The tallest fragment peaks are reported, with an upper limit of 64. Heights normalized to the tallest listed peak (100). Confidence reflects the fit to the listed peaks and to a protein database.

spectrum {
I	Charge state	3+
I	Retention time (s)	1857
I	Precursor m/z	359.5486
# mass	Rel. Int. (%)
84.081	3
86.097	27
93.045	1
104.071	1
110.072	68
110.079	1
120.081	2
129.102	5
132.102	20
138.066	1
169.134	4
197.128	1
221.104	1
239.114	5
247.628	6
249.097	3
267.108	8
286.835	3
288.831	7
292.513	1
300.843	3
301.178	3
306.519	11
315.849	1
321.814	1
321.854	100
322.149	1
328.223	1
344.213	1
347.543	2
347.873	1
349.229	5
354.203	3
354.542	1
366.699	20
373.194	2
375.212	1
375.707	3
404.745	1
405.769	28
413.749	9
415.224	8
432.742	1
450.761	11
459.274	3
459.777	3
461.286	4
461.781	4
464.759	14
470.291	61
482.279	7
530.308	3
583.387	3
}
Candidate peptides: no peptide assigned

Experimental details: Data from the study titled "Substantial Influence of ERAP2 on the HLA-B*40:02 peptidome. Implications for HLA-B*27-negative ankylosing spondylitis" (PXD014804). Sampled organism(s): Homo sapiens. Conditions of this sample: strain: HMy2.C1R transfected with HLA-B*40:02; material: B lymphoblastoid cells; extract: HLA class I-bound peptides (W6/32 immunoaffinity, acid elution). Keep in mind that nobody digested this sample with a protease before measuring it. Note that the data were acquired on Q Exactive with HCD fragmentation.